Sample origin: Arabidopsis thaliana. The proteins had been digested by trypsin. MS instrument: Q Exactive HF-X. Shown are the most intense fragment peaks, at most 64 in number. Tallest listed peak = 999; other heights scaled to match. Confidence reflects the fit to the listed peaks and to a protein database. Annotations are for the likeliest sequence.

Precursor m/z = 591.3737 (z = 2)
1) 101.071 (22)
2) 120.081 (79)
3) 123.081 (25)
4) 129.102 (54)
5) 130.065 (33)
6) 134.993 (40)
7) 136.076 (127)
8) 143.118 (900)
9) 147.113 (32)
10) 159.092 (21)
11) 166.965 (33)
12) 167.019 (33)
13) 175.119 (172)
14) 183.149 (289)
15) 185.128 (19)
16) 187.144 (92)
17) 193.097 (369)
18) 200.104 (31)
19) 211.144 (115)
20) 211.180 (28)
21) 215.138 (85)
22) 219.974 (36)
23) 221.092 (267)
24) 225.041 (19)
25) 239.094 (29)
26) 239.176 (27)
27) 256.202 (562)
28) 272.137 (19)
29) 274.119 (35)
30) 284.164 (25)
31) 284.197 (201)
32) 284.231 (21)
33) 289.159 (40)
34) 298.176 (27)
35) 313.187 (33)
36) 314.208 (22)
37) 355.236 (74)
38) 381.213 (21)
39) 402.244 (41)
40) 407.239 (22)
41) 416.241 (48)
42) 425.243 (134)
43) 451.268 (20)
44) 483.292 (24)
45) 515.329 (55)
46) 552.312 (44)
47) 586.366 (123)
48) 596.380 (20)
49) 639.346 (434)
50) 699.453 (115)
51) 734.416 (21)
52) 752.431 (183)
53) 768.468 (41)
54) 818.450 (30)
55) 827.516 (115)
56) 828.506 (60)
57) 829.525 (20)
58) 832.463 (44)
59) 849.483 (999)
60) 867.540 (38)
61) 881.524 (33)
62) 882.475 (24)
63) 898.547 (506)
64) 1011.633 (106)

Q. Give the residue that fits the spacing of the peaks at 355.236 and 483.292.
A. For a gap of 128.056, the match is glutamine (Q), with residue mass 128.059.

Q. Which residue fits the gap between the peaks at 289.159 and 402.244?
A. The residue mass of leucine or isoleucine (L/I) is 113.084, which matches the gap of 113.085.

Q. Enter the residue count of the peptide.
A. It contains 10 residues.

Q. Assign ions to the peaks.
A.
mz,ion
175.119,y1
289.159,y2
402.244,y3
515.329,y4
586.366,y5
699.453,y6
827.516,y7
898.547,y8
1011.633,y9
284.197,b2
355.236,b3
483.292,b4
596.380,b5
272.137,y2-NH3
881.524,y8-NH3
143.118,a1
256.202,a2
185.128,internal-LA
200.104,internal-AQ
313.187,internal-LAQ
101.071,imm Q

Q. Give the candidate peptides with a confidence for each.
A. (cam)-ILAQIALLNR
Match confidence: very likely, 85%

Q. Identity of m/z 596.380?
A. m/z 596.380 corresponds to b5, i.e. the first 5 residues (ILAQI), charge 1+.

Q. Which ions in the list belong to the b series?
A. b2, b3, b4 and b5.